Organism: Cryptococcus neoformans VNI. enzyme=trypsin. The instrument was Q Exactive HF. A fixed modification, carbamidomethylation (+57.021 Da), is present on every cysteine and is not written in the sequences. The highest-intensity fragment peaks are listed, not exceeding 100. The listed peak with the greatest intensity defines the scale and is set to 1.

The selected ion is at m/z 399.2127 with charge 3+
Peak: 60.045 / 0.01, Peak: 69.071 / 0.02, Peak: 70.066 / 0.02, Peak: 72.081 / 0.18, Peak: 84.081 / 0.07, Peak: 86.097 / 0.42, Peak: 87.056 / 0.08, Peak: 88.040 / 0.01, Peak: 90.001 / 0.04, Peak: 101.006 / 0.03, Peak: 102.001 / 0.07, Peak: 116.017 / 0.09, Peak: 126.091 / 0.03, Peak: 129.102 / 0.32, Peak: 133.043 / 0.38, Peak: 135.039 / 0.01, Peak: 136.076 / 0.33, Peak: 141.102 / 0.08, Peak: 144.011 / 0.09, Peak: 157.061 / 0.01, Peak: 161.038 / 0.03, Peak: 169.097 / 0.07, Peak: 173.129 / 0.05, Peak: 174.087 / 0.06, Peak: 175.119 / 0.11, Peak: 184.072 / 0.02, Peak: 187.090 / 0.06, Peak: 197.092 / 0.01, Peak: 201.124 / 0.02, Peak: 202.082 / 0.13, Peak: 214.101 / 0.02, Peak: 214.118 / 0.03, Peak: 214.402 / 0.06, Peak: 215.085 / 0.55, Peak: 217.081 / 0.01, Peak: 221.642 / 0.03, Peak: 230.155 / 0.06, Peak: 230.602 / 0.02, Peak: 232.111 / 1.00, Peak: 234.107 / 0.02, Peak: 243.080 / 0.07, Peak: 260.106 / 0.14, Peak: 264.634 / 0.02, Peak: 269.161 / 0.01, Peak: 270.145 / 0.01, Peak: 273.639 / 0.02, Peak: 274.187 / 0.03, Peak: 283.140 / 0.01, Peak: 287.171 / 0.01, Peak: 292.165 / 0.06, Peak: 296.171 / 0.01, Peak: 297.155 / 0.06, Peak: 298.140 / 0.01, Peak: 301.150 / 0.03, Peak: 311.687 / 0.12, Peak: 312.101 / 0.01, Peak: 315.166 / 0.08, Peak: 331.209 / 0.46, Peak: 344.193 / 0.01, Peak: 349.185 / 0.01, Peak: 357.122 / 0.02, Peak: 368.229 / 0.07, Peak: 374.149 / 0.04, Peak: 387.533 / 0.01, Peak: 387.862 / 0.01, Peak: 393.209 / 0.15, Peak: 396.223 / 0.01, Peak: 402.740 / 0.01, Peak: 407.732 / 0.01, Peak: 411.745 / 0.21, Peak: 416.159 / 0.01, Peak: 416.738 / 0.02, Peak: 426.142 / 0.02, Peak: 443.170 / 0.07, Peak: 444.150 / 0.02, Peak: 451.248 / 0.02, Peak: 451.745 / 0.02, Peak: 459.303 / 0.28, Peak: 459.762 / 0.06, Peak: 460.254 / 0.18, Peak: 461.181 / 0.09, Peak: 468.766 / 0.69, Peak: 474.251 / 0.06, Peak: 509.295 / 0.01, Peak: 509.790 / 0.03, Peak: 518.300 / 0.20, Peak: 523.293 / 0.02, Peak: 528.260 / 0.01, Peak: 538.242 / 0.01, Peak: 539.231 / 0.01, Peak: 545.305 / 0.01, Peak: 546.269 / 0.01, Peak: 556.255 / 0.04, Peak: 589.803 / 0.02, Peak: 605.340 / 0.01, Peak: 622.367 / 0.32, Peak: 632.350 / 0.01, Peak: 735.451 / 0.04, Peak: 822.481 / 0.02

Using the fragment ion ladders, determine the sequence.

Charge 3+ and m/z 399.2127 put the neutral mass of the precursor at 1194.616 Da.

In the y series, reading runs from the C-terminus and begins at water plus a proton (19.018):
y1 175.119: +156.101 = R
y2 274.187: +99.068 = V
y3 331.209: +57.022 = G
y4 459.303: +128.094 = K
y5 622.367: +163.064 = Y
y6 735.451: +113.084 = L/I
y7 822.481: +87.030 = S
Delta (MH+ - last y): 373.14 = residues not identified by this step

b fragments, read from the N-terminus, starting with one proton (1.007):
b2 260.106: +259.099 = perhaps C(+57.02) + V, or M + Q (order unknown)
b3 374.149: +114.043 = N
b4 461.181: +87.032 = S

These steps get as far as {259.099}NSLYKGVR, leaving the gaps open. I and L are not distinguished.

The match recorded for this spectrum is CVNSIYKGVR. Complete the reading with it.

259.099 Da is C(+57.02)V, whose residues add up to 259.099.
Peptide mass: 1194.618 Da (calculated).

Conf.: 99%
Marked peaks: 175.119 y(1)+; 274.187 y(2)+; 331.209 y(3)+; 459.303 y(4)+; 230.155 y(4)++; 622.367 y(5)+; 311.687 y(5)++; 735.451 y(6)+; 368.229 y(6)++; 822.481 y(7)+; 411.745 y(7)++; 468.766 y(8)++; 518.300 y(9)++; 260.106 b(2)+; 374.149 b(3)+; 461.181 b(4)+; 221.642 y(4)-NH3++; 605.340 y(5)-NH3+; 402.740 y(7)-H2O++; 459.762 y(8)-H2O++; 460.254 y(8)-NH3++; 509.295 y(9)-H2O++; 509.790 y(9)-NH3++; 357.122 b(3)-NH3+; 443.170 b(4)-H2O+; 444.150 b(4)-NH3+; 556.255 b(5)-H2O+; 133.043 a(1)+; 232.111 a(2)+; 393.209 precursor-H2O+++; 173.129 SI-CO internal; 174.087 NS-CO internal; 184.072 NS-H2O internal; 201.124 SI internal; 202.082 NS internal; 214.118 VN internal; 283.140 VNS-H2O internal; 292.165 YK internal; 297.155 NSI-H2O internal; 301.150 VNS internal; 315.166 NSI internal; 349.185 YKG internal; 60.045 S immonium; 72.081 V immonium; 84.081 K-NH3 immonium; 86.097 L/I immonium; 87.056 N immonium; 136.076 Y immonium